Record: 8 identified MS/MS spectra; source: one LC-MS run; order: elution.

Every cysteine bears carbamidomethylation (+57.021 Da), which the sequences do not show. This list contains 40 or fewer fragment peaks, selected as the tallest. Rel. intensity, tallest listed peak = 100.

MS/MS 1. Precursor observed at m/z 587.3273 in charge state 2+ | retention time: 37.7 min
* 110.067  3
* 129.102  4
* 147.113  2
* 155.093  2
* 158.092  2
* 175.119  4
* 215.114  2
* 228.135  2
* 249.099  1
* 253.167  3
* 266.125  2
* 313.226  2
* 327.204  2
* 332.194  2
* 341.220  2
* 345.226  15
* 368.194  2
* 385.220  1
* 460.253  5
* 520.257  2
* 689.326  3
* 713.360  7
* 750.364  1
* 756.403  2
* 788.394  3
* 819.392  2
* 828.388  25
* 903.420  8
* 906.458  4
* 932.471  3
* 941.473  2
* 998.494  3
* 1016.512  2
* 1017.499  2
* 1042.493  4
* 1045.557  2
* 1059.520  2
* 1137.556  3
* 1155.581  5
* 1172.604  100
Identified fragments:
147.113  y1+
819.392  y9+
932.471  y10+
1045.557  y11+
129.102  y1-H2O+
Ranking:
1) KLIEDAASAGAK	probable, 90%
Error: -0.0 ppm; Protein: Nitrilase and fragile histidine triad fusion protein NitFhit (g.22834, A0A1B6F7C5); Location: 62-73
Further peaks fit a co-eluting peptide: LRDVNDDIGR [z=2] - y1+ 175.119, y3+ 345.226, b3+ 385.220, y4+ 460.253, y6+ 689.326, b6+ 713.360, y7+ 788.394, b7+ 828.388, y8+ 903.420, b8+ 941.473, b9+ 998.494, y9+ 1059.520

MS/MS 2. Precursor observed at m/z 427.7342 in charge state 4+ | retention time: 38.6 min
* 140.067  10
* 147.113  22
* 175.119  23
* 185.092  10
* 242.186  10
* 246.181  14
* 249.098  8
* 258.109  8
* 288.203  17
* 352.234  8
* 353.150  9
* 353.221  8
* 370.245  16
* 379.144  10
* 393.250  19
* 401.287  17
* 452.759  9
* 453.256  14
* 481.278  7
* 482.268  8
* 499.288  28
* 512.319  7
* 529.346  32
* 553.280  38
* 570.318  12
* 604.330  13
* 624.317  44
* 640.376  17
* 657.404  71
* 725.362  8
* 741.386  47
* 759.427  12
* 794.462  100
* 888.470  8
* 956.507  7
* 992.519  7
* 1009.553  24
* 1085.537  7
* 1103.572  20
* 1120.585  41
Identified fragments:
175.119  y1+
288.203  y2+
401.287  y3+
529.346  y4+
657.404  y5+
794.462  y6+
1009.553  y8+
242.186  b2+
370.245  b3+
499.288  b4+
512.319  y4-NH3+
640.376  y5-NH3+
453.256  y7-NH3++
992.519  y8-NH3+
1120.585  y9-H2O+
725.362  y12-NH3++
352.234  b3-H2O+
353.221  b3-NH3+
481.278  b4-H2O+
258.109  internal-QE
Ranking:
1) KLQEAESQHQQLLR	confident, 99%
Error: +0.8 ppm; Protein: Tektin (g.23911, A0A1B6GN08); Location: 453-466

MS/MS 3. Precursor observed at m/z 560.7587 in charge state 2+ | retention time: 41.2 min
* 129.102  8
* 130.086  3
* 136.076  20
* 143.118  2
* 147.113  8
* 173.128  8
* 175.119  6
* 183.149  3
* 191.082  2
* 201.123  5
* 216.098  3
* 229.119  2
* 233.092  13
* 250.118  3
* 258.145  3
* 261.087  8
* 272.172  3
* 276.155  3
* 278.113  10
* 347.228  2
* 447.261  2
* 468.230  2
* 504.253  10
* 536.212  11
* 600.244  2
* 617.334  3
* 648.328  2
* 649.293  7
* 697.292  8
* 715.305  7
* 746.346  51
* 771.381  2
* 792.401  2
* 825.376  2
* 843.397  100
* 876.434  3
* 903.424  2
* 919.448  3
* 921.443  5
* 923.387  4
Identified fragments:
147.113  y1+
536.212  y4+
649.293  y5+
746.346  y6+
843.397  y7+
278.113  b2+
129.102  y1-H2O+
130.086  y1-NH3+
261.087  b2-NH3+
250.118  a2+
600.244  internal-PINCD
697.292  internal-PPINCD
136.076  Imm-Y
Ranking:
1) YNPPINCDK	confident, 99%
Error: +0.8 ppm; Protein: DUF4776 domain-containing protein (g.28630, A0A1B6FYN2); Location: 170-178

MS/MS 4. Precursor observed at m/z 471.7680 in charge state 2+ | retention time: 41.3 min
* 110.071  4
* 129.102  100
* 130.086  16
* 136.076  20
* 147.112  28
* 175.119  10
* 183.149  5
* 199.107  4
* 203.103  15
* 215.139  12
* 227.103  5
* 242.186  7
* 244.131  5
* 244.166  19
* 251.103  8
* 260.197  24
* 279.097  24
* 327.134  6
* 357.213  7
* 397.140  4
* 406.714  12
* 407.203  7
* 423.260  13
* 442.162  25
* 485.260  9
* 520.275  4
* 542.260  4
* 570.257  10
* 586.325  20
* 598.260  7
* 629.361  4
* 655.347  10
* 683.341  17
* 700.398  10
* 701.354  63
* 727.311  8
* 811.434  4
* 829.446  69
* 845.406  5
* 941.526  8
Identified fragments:
147.112  y1+
260.197  y2+
423.260  y3+
586.325  y4+
701.354  y5+
829.446  y6+
242.186  b2+
357.213  b3+
520.275  b4+
683.341  b5+
129.102  y1-H2O+
130.086  y1-NH3+
811.434  y6-H2O+
406.714  y6-NH3++
655.347  a5+
244.131  internal-KD
251.103  internal-DY-CO
279.097  internal-DY
327.134  internal-YY
442.162  internal-DYY
570.257  internal-KDYY
136.076  Imm-Y
Ranking:
1) IKDYYLK	confident, 99%
Error: -0.8 ppm; Protein: Uncharacterized protein (g.26515, A0A1B6G612); Location: 65-71

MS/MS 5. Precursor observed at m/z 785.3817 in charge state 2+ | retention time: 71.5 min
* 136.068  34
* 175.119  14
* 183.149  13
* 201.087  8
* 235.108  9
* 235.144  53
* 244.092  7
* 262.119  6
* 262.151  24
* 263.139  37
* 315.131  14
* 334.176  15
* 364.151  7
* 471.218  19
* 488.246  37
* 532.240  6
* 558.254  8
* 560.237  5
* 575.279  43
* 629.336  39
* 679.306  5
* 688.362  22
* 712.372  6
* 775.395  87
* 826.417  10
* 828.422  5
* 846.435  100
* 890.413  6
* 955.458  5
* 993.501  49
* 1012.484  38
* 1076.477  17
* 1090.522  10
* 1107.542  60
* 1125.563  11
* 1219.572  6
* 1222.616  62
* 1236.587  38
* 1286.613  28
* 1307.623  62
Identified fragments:
175.119  y1+
262.151  y2+
488.246  y4+
575.279  y5+
688.362  y6+
775.395  y7+
846.435  y8+
993.501  y9+
1107.542  y10+
1236.587  y11+
1307.623  y12+
263.139  b2+
334.176  b3+
471.218  y4-NH3+
558.254  y5-NH3+
828.422  y8-H2O+
1090.522  y10-NH3+
560.237  b5-NH3+
235.144  a2+
201.087  internal-AE
235.108  internal-YA
244.092  internal-EN
262.119  internal-NF
315.131  internal-AEN
364.151  internal-YAE
Ranking:
1) VYAENFASLSPESR	confident, 99%
Error: +1.1 ppm; Protein: SAM-dependent MTase RsmB/NOP-type domain-containing protein (g.38888, A0A1B6ENU2); Location: 362-375

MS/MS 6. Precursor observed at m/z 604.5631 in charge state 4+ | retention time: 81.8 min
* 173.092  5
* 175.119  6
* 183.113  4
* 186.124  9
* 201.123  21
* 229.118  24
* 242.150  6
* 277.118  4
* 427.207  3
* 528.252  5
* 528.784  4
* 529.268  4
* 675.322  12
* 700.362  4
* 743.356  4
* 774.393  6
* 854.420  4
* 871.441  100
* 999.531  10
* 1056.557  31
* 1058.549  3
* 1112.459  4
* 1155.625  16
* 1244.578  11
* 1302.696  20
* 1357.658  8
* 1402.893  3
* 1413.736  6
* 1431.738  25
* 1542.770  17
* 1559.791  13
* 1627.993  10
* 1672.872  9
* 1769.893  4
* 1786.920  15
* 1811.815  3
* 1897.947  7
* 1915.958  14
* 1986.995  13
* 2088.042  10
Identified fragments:
175.119  y1+
427.207  y3+
528.252  y4+
675.322  y5+
774.393  y6+
871.441  y7+
999.531  y8+
1056.557  y9+
528.784  y9++
1155.625  y10+
1302.696  y11+
1431.738  y12+
1559.791  y13+
1672.872  y14+
1786.920  y15+
1915.958  y16+
1986.995  y17+
2088.042  y18+
229.118  b2+
743.356  b7+
854.420  y7-NH3+
1413.736  y12-H2O+
1542.770  y13-NH3+
1769.893  y15-NH3+
1897.947  y16-H2O+
201.123  a2+
173.092  internal-TA
186.124  internal-GK
242.150  internal-LQ
277.118  internal-EF
Ranking:
1) VEVTAENLQEFVGKPVFTHDR	confident, 99%
Error: +0.1 ppm

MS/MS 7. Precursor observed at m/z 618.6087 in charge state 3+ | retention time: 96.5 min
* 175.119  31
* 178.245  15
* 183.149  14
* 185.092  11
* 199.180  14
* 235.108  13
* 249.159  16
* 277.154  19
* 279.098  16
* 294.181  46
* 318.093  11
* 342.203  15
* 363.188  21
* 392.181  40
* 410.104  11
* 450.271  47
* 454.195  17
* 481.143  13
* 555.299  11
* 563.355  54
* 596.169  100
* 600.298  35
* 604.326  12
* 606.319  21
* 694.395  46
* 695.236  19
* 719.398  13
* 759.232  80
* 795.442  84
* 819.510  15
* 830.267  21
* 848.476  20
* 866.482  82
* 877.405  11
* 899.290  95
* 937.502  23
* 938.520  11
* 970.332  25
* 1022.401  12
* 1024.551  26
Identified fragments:
294.181  y2+
450.271  y4+
563.355  y5+
694.395  y6+
795.442  y7+
866.482  y8+
1024.551  y10+
410.104  b3+
481.143  b4+
596.169  b5+
759.232  b6+
830.267  b7+
277.154  y2-NH3+
848.476  y8-H2O+
695.236  b6-CH4SO+
899.290  b8-H2O+
970.332  b9-H2O+
235.108  internal-YA
279.098  internal-DY
Ranking:
1) M[Oxidation]M[Oxidation]DADYASAATMLGVFK	confident, 99%
Error: -0.1 ppm

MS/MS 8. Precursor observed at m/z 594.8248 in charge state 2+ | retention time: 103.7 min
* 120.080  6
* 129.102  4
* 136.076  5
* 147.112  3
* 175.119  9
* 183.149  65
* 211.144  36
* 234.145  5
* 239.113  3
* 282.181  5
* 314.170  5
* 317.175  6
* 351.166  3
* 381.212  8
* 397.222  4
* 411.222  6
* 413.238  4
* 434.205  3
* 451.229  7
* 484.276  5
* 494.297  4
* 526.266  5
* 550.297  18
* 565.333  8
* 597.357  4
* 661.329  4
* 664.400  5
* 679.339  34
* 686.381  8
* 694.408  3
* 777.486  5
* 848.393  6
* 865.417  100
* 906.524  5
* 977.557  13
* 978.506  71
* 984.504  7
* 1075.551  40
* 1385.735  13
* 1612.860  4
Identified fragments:
175.119  y1+
451.229  y3+
550.297  y4+
679.339  y5+
865.417  y6+
978.506  y7+
1075.551  y8+
211.144  b2+
434.205  y3-NH3+
661.329  y5-H2O+
848.393  y6-NH3+
183.149  a2+
397.222  internal-PLW
526.266  internal-PLWE
120.080  Imm-F
Ranking:
1) LPLWEVFER	confident, 99%
Error: +1.0 ppm; Protein: Cytosol aminopeptidase domain-containing protein (g.36720, A0A1B6EUW7); Location: 263-271

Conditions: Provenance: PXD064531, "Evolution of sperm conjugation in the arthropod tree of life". Recorded for this sample: organism: Cuerna striata; material: spermatostyles (pooled from several males); extract: SDS-PAGE gel slice, in-gel tryptic digest; fraction: gel slice 2. Proteins were cut into peptides with trypsin. Tandem mass spectra were obtained on Orbitrap Fusion Lumos.